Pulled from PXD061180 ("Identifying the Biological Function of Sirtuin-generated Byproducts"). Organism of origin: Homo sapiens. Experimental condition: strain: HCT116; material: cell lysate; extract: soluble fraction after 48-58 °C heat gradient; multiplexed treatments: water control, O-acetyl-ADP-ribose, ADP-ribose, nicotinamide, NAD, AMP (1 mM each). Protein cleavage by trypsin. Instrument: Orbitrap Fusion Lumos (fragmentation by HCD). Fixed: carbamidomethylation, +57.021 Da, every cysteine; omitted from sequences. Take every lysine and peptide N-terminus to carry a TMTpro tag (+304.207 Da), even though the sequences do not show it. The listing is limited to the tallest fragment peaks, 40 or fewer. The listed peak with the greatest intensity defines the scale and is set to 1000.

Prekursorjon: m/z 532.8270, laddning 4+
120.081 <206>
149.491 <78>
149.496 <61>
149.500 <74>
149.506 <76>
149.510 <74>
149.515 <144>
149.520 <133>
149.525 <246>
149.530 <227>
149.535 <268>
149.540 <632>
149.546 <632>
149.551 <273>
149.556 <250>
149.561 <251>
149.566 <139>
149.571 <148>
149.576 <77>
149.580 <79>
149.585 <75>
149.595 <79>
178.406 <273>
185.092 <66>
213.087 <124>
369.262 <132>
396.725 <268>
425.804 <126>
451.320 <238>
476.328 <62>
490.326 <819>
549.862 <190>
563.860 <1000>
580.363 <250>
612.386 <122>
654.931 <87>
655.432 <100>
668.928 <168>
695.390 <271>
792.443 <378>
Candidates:
- KIEFPLPDEK [0.99]
Modified residues: only the fixed ones | Formula: C81[13C]21H165N15[15N]6O26 | Backbone bonds with an ion: 9 of 9 | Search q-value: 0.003 | Protein match: 26S proteasome regulatory subunit 4 (PSMC1, P62191) | Precursor neutral mass: 2127.279 Da | Stretches of unproven order: none
Labelled peaks: 120.081: immonium F | 185.092: internal PD-CO | 213.087: internal PD | 369.262: b1^2+ | 396.725: y4^2+ | 425.804: b2^2+ | 451.320: y1 | 490.326: b3^2+ | 563.860: b4^2+ | 580.363: y2 | 612.386: b5^2+ | 668.928: b6^2+ | 695.390: y3 | 792.443: y4